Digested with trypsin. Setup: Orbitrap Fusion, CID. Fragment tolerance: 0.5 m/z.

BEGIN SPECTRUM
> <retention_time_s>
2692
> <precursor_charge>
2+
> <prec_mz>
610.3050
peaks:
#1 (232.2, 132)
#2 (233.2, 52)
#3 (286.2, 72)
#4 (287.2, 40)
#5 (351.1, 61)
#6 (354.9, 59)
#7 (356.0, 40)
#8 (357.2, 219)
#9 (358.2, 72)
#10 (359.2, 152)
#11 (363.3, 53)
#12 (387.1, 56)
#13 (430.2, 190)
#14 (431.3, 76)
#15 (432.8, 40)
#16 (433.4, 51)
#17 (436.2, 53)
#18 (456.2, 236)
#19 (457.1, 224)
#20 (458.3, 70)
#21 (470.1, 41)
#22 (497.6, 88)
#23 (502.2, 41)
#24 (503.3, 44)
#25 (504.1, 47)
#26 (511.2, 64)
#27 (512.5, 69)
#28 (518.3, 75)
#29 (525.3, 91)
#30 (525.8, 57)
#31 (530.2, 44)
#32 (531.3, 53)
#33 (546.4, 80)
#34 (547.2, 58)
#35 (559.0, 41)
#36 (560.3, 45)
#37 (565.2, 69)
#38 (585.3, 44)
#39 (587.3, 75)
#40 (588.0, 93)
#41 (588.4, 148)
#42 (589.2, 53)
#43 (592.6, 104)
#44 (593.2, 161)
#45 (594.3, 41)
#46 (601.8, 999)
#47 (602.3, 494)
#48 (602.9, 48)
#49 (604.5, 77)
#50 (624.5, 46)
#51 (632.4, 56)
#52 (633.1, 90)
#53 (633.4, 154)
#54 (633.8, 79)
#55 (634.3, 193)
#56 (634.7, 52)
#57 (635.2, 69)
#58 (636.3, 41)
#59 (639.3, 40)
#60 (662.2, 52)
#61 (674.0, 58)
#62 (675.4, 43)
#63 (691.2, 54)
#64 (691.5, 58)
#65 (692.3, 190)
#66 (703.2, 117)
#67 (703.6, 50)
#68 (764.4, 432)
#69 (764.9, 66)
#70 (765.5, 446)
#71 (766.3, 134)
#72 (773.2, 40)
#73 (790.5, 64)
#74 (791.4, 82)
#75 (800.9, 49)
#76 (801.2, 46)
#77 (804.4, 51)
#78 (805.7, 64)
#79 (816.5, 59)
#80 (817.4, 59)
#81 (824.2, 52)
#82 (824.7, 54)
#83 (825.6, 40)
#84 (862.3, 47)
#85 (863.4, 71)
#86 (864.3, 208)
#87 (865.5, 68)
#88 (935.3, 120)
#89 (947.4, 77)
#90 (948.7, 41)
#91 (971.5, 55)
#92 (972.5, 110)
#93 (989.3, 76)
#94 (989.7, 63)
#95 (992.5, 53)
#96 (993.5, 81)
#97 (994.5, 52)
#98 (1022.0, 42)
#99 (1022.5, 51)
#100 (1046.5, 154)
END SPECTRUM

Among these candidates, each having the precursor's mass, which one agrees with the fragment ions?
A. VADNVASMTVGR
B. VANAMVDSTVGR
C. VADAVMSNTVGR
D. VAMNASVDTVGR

Pick C, VADAVMSNTVGR.

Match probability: 0.99
Marked peaks:
764.4,y7
456.2,b5
357.2,b4
633.4,y6
232.2,y2
525.3,y10++
546.4,y5
587.3,b6
358.2,b4 isotope
286.2,b3
863.4,y8
971.5,b10-NH3